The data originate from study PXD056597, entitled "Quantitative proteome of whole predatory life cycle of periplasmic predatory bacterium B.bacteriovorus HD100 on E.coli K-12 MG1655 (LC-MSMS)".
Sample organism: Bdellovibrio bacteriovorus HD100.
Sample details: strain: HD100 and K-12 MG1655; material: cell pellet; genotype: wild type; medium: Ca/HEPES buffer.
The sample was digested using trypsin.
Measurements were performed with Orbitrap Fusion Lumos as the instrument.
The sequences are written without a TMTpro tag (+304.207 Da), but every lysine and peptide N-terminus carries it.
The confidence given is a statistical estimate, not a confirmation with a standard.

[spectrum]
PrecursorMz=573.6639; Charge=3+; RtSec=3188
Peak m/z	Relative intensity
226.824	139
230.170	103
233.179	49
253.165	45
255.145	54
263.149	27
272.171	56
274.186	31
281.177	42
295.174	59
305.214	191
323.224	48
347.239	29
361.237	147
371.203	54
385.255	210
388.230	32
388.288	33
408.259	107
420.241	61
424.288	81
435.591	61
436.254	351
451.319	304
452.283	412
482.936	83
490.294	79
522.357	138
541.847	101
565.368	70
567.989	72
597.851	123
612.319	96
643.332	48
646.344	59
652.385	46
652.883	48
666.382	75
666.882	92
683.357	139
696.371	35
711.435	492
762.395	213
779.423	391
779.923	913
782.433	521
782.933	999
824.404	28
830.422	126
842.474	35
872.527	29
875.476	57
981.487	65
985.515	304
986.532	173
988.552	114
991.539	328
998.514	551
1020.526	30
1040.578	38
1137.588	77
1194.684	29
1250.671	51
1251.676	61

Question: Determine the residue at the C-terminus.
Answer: Arginine (R)

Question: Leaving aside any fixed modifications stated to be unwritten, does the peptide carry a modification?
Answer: None to report.

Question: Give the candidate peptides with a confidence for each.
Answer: FIRPAFASHNVR 99%

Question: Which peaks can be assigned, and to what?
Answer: 263.149 (y4(2+)), 274.186 (y2), 305.214 (whole tag), 361.237 (b3(2+)), 371.203 (y3-NH3), 388.230 (y3), 424.288 (a1), 452.283 (b1), 565.368 (b2), 567.989 (parent-NH3(3+)), 597.851 (b8(2+)), 612.319 (y5), 666.382 (b9(2+)), 666.882 (b9(2+) M+1), 683.357 (y6), 830.422 (y7), 872.527 (b5-NH3), 981.487 (y9-NH3), 998.514 (y9), 1137.588 (y10-NH3), 1194.684 (b8), 1250.671 (y11-NH3), 1251.676 (y11-NH3 M+1)

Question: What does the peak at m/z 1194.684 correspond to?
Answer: That peak, m/z 1194.684, is b8: the first 8 residues (FIRPAFAS), charge 1+.

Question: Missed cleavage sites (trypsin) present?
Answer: No site was missed.

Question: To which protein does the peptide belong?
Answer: L-glutamate gamma-semialdehyde dehydrogenase (putA, Q6MNK1), residues 345 to 356.

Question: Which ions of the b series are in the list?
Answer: b1, b2, b3, b8 and b9.